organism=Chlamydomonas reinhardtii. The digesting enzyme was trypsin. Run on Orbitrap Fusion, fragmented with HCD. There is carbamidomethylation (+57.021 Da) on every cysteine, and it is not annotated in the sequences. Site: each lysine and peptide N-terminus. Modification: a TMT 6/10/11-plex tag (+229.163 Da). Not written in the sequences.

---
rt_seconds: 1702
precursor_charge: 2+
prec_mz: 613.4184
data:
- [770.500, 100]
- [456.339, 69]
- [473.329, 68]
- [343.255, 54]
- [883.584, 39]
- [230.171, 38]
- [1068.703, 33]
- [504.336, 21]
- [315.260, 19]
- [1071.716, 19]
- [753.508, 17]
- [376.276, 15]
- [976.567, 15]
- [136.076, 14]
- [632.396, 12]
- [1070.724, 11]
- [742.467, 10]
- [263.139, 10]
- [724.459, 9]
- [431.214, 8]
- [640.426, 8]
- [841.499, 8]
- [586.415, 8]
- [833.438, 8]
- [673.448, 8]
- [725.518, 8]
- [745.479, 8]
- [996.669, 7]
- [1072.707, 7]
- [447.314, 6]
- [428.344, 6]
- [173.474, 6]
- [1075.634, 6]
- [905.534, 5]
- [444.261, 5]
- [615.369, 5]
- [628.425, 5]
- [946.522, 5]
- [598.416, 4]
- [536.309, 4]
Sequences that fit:
#1 ILPSLPK, 99%
Modifications: only the fixed ones; Chemical formula: C53[13C]8H106N10[15N]2O13; Mass error: +0.9 ppm; Intensity explained: 65%; Bonds covered: 6 of 6; Taxon: Chlamydomonas reinhardtii; Residues the ladder does not order: none
Fragment matches:
  376.276 y1
  473.329 y2
  586.415 y3
  673.448 y4
  770.500 y5
  883.584 y6
  343.255 b1
  456.339 b2
  640.426 b4
  753.508 b5
  315.260 a1
  428.344 a2
  725.518 a5
  230.171 tag ion